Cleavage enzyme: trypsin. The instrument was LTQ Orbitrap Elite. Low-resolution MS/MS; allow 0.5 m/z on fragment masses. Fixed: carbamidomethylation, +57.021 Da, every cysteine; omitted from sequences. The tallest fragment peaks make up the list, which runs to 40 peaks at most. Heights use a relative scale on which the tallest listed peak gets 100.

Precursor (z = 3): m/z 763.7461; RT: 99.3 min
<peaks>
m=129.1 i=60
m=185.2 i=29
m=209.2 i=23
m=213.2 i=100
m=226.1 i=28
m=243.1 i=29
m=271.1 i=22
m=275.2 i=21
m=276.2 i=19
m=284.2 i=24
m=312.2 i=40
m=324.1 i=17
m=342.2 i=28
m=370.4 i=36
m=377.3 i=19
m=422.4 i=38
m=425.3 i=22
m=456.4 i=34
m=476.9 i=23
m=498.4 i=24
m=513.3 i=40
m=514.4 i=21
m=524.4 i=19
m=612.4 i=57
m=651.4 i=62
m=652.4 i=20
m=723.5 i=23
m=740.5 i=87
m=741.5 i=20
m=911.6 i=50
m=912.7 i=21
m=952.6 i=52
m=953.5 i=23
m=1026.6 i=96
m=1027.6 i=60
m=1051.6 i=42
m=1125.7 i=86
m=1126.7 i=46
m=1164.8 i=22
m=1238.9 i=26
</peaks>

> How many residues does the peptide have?
It contains 21 residues.

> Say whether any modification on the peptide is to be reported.
No, nothing to report.

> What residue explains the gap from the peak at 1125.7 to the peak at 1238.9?
A difference of 113.2 is observed; it matches leucine or isoleucine (L/I), residue mass 113.1.

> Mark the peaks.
[(243.1, "b2"), (275.2, "y2"), (422.4, "y3"), (456.4, "b5"), (476.9, "b10++"), (513.3, "b6"), (612.4, "b7"), (651.4, "y5"), (652.4, "y5 iso1"), (723.5, "b8-NH3"), (740.5, "b8"), (741.5, "b8 iso1"), (911.6, "y7"), (912.7, "y7 iso1"), (952.6, "b10"), (953.5, "b10 iso1"), (1026.6, "y8"), (1027.6, "y8 iso1"), (1051.6, "b11"), (1125.7, "y9"), (1126.7, "y9 iso1"), (1164.8, "b12"), (1238.9, "y10")]

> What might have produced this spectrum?
#1 NKGGVGVQPDVLVDFINDFKK	0.99

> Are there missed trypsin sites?
2 (after K2 and K20).